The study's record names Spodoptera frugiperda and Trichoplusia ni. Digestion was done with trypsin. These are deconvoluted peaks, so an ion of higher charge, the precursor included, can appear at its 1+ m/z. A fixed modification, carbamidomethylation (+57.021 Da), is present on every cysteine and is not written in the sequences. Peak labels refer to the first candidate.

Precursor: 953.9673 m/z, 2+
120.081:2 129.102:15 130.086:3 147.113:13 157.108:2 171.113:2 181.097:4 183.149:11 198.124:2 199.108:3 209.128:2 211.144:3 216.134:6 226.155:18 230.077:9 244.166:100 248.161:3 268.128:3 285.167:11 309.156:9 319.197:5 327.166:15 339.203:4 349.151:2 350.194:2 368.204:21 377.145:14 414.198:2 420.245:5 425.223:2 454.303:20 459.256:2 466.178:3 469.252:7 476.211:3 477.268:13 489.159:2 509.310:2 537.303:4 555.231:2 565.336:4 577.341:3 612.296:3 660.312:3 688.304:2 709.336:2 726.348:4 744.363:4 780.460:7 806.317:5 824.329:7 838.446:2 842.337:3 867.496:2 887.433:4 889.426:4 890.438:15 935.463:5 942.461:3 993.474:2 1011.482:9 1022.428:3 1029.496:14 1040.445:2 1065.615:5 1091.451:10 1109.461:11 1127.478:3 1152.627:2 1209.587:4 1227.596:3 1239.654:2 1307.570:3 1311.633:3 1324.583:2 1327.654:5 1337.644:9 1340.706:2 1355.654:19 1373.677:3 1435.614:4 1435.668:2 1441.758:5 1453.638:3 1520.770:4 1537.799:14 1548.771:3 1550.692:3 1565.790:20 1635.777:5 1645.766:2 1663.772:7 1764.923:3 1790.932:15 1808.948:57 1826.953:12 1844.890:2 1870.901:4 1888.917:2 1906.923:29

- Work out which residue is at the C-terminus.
  The residue is lysine (K).

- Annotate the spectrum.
  * 244.17 = y2+
* 1906.92 = precursor+
* 368.20 = b3-H3PO4+
* 454.30 = y4+
* 1565.79 = b15-H3PO4+
* 1355.65 = b13-H3PO4+
* 226.16 = y2-H2O+
* 129.10 = y1-H2O+
* 327.17 = internal-PTQ
* 1029.50 = b10-H3PO4+
* 147.11 = y1+
* 183.15 = internal-PI-CO
* 1109.46 = b10-H2O+
* 285.17 = b2+
* 309.16 = internal-PTQ-H2O
* 1663.77 = b15+
* 780.46 = y7+
* 469.25 = b4-H3PO4+
* 824.33 = b7-H2O+
* 1441.76 = y14+
* 1635.78 = a15+
* 744.36 = b7-H3PO4+
* 181.10 = internal-PT-H2O
* 537.30 = internal-PTQPI
* 1435.61 = b13-H2O+
* 565.34 = y5-NH3+
* 339.20 = internal-QPI
* 942.46 = b9-H3PO4+
* 1453.64 = b13+
* 1307.57 = b12-H2O+
* 842.34 = b7+
* 199.11 = internal-PT
* 1022.43 = b9-H2O+
* 1227.60 = b12-H3PO4+
* 1127.48 = b10+
* 612.30 = internal-PTSPTQ
* 466.18 = b3+
* 130.09 = y1-NH3+
* 1550.69 = b14+
* 211.14 = internal-PI
* 414.20 = internal-SPTQ
* 555.23 = b10-H2O++
* 1239.65 = y12+
* 1040.45 = b9+
* 1645.77 = b15-H2O+
* 1340.71 = y13+
* 1152.63 = y11+
* 867.50 = y8+
* 171.11 = internal-PT-CO

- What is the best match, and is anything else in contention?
  #1 RQT[Phospho]TTSSPTSPTQPIPK (98%)

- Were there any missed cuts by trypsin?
  Yes, 1: after R1.

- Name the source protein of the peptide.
  SFRICE_005606 (SFRICE_005606, A0A2H1VVV8, Spodoptera frugiperda), residues 589 to 605 (shared; other genes: 1).

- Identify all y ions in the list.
  y1, y2, y4, y7, y8, y11, y12, y13 and y14.

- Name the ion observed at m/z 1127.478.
  For m/z 1127.478, the assignment is b10+: the first 10 residues (RQTTTSSPTS), charge 1+.